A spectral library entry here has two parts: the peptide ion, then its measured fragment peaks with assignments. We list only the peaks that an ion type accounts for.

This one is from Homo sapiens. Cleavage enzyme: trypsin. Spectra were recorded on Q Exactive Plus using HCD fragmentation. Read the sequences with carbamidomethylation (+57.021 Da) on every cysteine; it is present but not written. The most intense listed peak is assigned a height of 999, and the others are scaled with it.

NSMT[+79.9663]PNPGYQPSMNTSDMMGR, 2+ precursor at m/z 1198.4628
104.0531 103 imm M
136.0755 145 imm Y
155.0813 210 int(PG)
174.0867 105 a_2
175.1188 169 y_1
184.1079 63 int(PN-CO)
202.0821 309 b_2
212.1030 266 int(PN)
232.1400 151 y_2
292.1289 63 int(YQ)
318.1446 190 int(PGY)
333.1211 76 b_3
349.1495 79 int(GYQ)
363.1804 107 y_3
416.1589 295 b_4-H3PO4
446.2027 296 int(PGYQ)
494.2219 549 y_4
513.2103 89 b_5-H3PO4
609.2498 123 y_5
627.2551 186 b_6-H3PO4
696.2797 110 y_6
797.3293 128 y_7
827.8271 61 y_15-NH3²⁺
836.3392 85 y_15²⁺
911.3680 109 y_8
1208.4761 64 y_11-H2O
1209.4606 68 y_11-NH3
1226.4973 999 y_11
1337.5403 118 y_12-NH3
1354.5270 80 b_12
1671.6924 297 y_15
How sure: near certain

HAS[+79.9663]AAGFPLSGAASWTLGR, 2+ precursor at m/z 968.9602
110.0715 571 imm H
120.0808 93 imm F
175.1187 112 y_1
181.1083 220 a_2
209.1031 999 b_2
216.0975 34 int(SGA)
232.1400 82 y_2
278.1242 213 b_3-H3PO4
345.2240 37 y_3
349.1608 210 b_4-H3PO4
376.1018 41 b_3
420.1970 95 b_5-H3PO4
446.2726 45 y_4
447.1400 45 b_4
477.2201 101 b_6-H3PO4
490.1803 36 a_5
518.1741 88 b_5
575.1940 69 b_6
624.2872 239 b_7-H3PO4
694.2695 81 a_7
719.3873 41 y_6
722.2625 79 b_7
790.4244 34 y_7
861.4446 38 y_8
918.4741 74 y_9
919.9654 260 p-H3PO4²⁺
1005.5089 118 y_10
1118.5956 41 y_11
1197.6311 34 y_12-H2O
1198.6387 38 y_12-H2O+i
1215.6458 601 y_12
1362.7167 70 y_13
1419.7345 139 y_14
1490.7770 78 y_15
1491.7747 80 y_15+i
1561.8022 100 y_16
1630.8344 142 y_17-H3PO4
1701.8562 34 y_18-H3PO4
How sure: near certain